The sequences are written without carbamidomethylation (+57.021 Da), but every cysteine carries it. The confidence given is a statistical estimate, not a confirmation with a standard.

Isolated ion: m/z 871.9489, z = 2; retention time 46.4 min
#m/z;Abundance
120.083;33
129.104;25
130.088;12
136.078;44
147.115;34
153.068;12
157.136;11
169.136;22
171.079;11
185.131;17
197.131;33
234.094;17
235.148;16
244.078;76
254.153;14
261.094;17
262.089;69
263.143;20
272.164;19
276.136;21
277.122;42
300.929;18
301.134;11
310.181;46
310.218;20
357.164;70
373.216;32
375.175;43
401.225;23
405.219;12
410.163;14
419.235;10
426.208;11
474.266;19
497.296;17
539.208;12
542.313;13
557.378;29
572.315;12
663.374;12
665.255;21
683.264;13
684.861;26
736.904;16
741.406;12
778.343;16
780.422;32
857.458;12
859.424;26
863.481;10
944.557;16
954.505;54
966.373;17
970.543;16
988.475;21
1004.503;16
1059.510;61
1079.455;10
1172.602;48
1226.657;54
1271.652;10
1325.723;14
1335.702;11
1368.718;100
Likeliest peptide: CTLPVIAEGNVDTPEK (secure, 99%)
PTMs: only the fixed ones
Molecular formula: C74H123N19O27S
Intensity explained: 48%
Bond coverage: 10 of 15
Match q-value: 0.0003
Protein match: Putative N-acetylmannosamine-6-phosphate 2-epimerase (nanE, A0A1D2KAI5)
Taxon: Brochothrix thermosphacta
Neutral mass: 1741.883 Da
Identified fragments: 129.10 is y1-H2O, 130.09 is y1-NH3, 147.12 is y1, 169.14 is internal-PV-CO, 197.13 is internal-PV, 234.09 is a2, 244.08 is b2-H2O, 262.09 is b2, 310.22 is internal-LPV, 357.16 is b3-H2O, 373.22 is y3, 375.18 is b3, 474.27 is y4, 684.86 is y13(2+), 741.41 is y14(2+), 859.42 is y8, 988.48 is y9, 1059.51 is y10, 1172.60 is y11, 1271.65 is y12, 1368.72 is y13
Likely also present: AISFVGSKPVGEYVYK (2+, m/z 872.48): 185.13 is b2, 272.16 is b3, 310.18 is y2, 419.24 is b4, 572.32 is y4, 954.51 is y8, 1226.66 is y11, 1325.72 is y12

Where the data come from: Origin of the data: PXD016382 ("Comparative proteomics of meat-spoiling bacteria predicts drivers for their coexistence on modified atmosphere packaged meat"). The sample: material: bacterial cells; medium: meat simulation medium; time: exponential growth phase. The sample was digested using trypsin. Fragmentation was carried out by HCD, with Q Exactive HF-X as the instrument.